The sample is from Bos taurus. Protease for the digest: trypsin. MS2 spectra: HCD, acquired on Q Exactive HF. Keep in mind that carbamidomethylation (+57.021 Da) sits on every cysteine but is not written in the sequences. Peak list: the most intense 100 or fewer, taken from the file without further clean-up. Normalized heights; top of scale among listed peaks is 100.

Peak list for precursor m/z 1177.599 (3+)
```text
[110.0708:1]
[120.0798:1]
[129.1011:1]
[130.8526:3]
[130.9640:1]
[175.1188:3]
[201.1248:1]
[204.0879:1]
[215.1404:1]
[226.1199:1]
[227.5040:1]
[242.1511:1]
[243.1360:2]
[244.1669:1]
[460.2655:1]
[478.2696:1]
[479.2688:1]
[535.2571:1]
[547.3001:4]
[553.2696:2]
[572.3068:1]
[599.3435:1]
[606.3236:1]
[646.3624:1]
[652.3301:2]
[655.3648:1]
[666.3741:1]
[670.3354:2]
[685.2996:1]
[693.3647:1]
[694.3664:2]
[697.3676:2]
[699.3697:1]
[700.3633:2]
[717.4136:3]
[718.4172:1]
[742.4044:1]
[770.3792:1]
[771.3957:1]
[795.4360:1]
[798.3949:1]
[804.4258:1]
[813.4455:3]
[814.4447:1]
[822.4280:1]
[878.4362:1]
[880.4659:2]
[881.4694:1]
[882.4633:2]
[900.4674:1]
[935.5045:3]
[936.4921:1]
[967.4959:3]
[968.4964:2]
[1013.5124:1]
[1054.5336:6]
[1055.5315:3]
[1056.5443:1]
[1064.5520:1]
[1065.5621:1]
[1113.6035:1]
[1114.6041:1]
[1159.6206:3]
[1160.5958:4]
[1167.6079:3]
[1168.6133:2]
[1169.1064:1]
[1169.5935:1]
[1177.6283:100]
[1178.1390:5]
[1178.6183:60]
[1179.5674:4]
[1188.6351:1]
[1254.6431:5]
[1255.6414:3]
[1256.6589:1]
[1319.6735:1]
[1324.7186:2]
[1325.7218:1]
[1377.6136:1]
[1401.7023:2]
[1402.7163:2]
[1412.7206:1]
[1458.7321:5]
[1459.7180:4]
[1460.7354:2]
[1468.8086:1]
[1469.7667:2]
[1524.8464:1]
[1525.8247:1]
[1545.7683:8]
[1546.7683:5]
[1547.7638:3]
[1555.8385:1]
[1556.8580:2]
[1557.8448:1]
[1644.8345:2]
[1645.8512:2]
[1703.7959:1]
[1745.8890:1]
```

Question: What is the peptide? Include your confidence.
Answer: ESGPSLVKPSQTLSLTCTVSGFSLSSYAVSWVR
Probability: 99%

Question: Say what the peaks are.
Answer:
175.1188: y1+ +R
460.2655: y3+ +WV
547.3001: y4+ +S
646.3624: y5+ +V
717.4136: y6+ +A
880.4659: y7+ +Y
967.4959: y8+ +S
1054.5336: y9+ +S
1167.6079: y10+ +L
1254.6431: y11+ +S
1401.7023: y12+ +F
1458.7321: y13+ +G
1545.7683: y14+ +S
1644.8345: y15+ +V
1745.8890: y16+ +T
1160.5958: y21++
670.3354: b7+
606.3236: b12++
1324.7186: b13+ +L
1524.8464: b15+ +SL
813.4455: b16++ +T
700.3633: y6-NH3+
553.2696: b6-H2O+
652.3301: b7-H2O+
697.3676: b14-H2O++
804.4258: b16-H2O++
201.1248: int(SL)
215.1404: int(TL)
120.0798: imm(F)
718.4172: y6+ iso1
881.4694: y7+ iso1
968.4964: y8+ iso1
1055.5315: y9+ iso1
1168.6133: y10+ iso1
1255.6414: y11+ iso1
1325.7218: b13+ iso1
1402.7163: y12+ iso1
1546.7683: y14+ iso1
1547.7638: y14+ iso2
1645.8512: y15+ iso1